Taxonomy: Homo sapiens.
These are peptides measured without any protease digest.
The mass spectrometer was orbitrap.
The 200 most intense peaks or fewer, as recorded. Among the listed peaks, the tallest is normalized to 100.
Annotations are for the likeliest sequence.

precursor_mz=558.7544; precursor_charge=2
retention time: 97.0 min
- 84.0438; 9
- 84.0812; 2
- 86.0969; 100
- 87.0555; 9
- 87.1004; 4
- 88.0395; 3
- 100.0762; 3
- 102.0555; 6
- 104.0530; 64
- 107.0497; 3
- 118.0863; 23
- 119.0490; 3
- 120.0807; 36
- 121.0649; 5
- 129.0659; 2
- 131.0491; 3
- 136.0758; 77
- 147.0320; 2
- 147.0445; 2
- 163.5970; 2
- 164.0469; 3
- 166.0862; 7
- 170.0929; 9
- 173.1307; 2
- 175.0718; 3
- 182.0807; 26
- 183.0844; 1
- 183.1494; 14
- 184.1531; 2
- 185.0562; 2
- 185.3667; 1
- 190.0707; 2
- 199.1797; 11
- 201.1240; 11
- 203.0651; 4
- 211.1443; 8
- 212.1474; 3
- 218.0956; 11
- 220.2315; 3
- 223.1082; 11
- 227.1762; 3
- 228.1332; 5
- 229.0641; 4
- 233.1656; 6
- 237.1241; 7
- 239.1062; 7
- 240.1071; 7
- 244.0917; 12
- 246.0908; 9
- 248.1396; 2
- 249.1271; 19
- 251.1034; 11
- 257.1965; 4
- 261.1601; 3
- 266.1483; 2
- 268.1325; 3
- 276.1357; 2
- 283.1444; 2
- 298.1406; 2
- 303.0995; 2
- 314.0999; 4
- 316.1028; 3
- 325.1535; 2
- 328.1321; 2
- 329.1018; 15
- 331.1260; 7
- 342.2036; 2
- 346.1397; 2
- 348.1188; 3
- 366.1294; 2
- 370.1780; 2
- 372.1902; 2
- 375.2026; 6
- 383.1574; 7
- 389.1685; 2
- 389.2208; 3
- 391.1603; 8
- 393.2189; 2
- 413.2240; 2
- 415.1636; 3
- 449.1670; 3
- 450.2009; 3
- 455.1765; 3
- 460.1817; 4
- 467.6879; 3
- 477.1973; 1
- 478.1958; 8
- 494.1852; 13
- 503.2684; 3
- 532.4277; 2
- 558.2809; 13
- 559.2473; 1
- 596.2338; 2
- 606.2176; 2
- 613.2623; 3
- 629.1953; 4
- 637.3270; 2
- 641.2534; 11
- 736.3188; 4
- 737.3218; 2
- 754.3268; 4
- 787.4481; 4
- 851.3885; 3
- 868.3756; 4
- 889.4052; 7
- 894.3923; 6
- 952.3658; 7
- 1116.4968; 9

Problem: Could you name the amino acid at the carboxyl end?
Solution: Valine, written V.

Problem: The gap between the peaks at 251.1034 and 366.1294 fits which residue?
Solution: The spacing comes out at 115.0260. That corresponds to aspartate (D), residue mass 115.0269.

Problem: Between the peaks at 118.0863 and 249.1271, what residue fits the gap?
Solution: Spacing 131.0408 -> methionine (M), residue mass 131.0405.

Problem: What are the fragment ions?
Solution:
immonium Q-NH3 84.0438
immonium L/I 86.0969
immonium N 87.0555
immonium L/I M+1 87.1004
immonium D 88.0395
y1-H2O 100.0762
immonium M 104.0530
y1 118.0863
immonium F 120.0807
immonium Y 136.0758
int. SD-CO 175.0718
int. SD-H2O 185.0562
int. SD 203.0651
int. NM-CO 218.0956
a2 223.1082
int. LN 228.1332
int. FL-CO 233.1656
int. DQ 244.0917
int. NM 246.0908
int. QF-CO 248.1396
y2 249.1271
b2 251.1034
int. FL 261.1601
int. QF 276.1357
int. SDQ 331.1260
y3-NH3 346.1397
b3-H2O 348.1188
b3 366.1294
int. FLN 375.2026
int. DQF 391.1603
b4 494.1852
a5 613.2623
b5 641.2534
b6-H2O 736.3188
b6-H2O M+1 737.3218
b6 754.3268
b7 868.3756
prec 1116.4968

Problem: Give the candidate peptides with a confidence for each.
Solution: YSDQFLNMV
ID confidence: 99%

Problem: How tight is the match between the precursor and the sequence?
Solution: Using the theoretical m/z of 558.7551, one obtains an error of -1.3 ppm.

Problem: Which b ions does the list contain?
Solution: b2, b3, b4, b5, b6 and b7.